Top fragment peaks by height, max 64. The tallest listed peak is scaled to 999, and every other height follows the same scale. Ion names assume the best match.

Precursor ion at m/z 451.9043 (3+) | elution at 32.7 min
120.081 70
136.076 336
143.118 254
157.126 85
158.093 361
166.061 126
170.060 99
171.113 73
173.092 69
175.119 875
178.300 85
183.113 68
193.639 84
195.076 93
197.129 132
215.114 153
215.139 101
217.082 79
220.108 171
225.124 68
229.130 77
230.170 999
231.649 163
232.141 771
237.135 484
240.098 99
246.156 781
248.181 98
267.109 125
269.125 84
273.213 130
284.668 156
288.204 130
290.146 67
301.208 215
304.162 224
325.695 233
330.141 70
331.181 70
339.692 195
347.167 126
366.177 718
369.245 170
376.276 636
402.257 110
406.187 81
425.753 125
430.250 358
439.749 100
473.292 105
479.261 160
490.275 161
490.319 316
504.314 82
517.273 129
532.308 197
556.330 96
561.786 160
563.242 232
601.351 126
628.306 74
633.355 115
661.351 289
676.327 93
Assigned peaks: [(136.076, "immonium Y"), (158.093, "y1-NH3"), (175.119, "y1"), (193.639, "b1++"), (215.114, "y2-NH3"), (230.170, "cleaved tag"), (232.141, "y2"), (330.141, "y3-NH3"), (331.181, "b3-NH3++"), (339.692, "b3++"), (347.167, "y3"), (439.749, "b5++"), (532.308, "b2-NH3"), (561.786, "b7++"), (563.242, "y5"), (661.351, "b3-NH3"), (676.327, "y6")]
ID: [TMT6plex]-RYELSEDGR
Assignment confidence: 99%
Modifications: a TMT 6/10/11-plex tag on the N-terminus | Elemental formula: C54[13C]4H93N16[15N]O20 | Calculated mass: 1352.6887 Da | Precursor mass error: +1.7 ppm | Intensity explained: 38% | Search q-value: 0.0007 | Source protein: Inactive phospholipase C-like protein 1 (Plcl1, Q3USB7) | Location: 360-368 | Protein's organism: Mus musculus | Precursor neutral mass: 1352.691 Da | Residues the ladder does not order: Y2-E3

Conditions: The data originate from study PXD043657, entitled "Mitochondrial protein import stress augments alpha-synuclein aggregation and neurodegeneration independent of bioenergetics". This sample is of Mus musculus origin. Sample details: material: spinal cord, Triton X-100 insoluble fraction; extract: 0.5% Triton X-100 insoluble fraction. The enzyme used for digestion was trypsin. Spectra were acquired on Orbitrap Fusion Lumos.